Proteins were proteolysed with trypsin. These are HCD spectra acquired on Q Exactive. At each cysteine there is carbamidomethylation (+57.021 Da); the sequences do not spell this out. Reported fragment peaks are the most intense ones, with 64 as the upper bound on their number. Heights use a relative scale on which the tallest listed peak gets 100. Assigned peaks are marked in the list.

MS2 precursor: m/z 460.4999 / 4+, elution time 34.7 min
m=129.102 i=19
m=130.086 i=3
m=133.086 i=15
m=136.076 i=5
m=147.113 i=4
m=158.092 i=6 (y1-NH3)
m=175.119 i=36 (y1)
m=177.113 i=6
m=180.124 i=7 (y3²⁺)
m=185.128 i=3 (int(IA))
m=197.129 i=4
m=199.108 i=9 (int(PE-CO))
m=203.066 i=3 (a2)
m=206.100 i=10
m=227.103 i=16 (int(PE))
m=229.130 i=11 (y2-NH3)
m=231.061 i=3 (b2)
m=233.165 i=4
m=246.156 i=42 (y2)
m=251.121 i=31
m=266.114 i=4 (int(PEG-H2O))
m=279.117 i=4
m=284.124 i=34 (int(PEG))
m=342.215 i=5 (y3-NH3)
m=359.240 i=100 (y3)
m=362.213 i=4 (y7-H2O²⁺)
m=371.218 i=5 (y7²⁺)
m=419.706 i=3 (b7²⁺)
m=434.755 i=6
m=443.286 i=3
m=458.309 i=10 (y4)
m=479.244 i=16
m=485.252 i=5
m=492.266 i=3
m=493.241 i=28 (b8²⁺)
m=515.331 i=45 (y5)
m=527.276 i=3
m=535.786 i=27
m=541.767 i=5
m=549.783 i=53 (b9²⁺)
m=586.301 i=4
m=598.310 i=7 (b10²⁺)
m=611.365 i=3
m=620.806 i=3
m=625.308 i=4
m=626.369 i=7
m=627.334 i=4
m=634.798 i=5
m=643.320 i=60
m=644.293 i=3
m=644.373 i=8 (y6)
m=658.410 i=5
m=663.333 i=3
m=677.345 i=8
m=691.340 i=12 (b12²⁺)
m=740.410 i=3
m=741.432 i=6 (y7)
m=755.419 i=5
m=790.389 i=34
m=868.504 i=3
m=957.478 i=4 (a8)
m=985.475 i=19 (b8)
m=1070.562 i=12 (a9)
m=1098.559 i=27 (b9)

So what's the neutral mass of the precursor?
Result 1837.970 Da; calc: (m/z − 1.00728) × 4.

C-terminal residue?
That is arginine (R).

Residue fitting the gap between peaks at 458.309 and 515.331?
The step is 57.022; glycine (G) has residue mass 57.021 and matches it.

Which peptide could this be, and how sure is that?
DDKERPPFIPEGVIAR
Estimated confidence: firm

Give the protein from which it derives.
GTP-binding protein 4 (Gtpbp4, Q99ME9), residues 369 to 384.

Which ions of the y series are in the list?
y1, y2, y3, y4, y5, y6 and y7.